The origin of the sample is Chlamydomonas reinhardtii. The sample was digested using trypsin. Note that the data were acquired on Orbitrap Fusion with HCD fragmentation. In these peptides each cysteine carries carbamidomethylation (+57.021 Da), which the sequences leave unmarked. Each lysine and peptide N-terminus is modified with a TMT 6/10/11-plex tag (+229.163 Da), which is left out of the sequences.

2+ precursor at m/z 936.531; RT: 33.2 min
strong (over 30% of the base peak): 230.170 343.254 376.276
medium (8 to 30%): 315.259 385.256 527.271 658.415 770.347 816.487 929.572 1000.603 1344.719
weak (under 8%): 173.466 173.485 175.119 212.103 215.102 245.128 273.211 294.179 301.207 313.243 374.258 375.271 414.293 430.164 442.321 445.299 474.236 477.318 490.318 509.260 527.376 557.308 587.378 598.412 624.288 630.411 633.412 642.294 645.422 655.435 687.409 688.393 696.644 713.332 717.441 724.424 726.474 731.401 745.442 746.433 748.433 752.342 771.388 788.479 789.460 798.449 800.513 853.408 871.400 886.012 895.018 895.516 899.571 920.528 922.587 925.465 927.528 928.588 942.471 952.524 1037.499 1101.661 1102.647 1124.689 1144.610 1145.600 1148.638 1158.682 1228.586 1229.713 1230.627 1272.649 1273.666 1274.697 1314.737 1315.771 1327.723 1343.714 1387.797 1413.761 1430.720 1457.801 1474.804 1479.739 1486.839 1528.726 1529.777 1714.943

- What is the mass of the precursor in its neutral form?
  From (m/z − 1.00728) × 2 we get 1871.047 Da.

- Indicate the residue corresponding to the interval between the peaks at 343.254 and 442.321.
  The two peaks differ by 99.067; this matches valine (V), residue mass 99.068.

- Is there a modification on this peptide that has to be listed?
  No, none.

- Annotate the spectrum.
  y1 +K 376.276, y2 +N 490.318, y4 +AY 724.424, y6 +LD 952.524, y8 +YD 1230.627, y9 +L 1343.714, y10 +S 1430.720, y11 +V 1529.777, b1 +L 343.254, b2 +V 442.321, b6 920.528, b8 +LD 1148.638, b11-NH3 1479.739, a1 315.259, parent-H2O^2+ 927.528, intact tag 230.170

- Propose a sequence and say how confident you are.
  1) LVSLYDLDAYNK | 99%

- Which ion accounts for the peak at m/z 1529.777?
  mz=1529.777; ion=y11; description=the last 11 residues (VSLYDLDAYNK), charge 1+

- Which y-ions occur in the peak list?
  y1, y2, y4, y6, y8, y9, y10 and y11.

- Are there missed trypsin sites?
  No, none.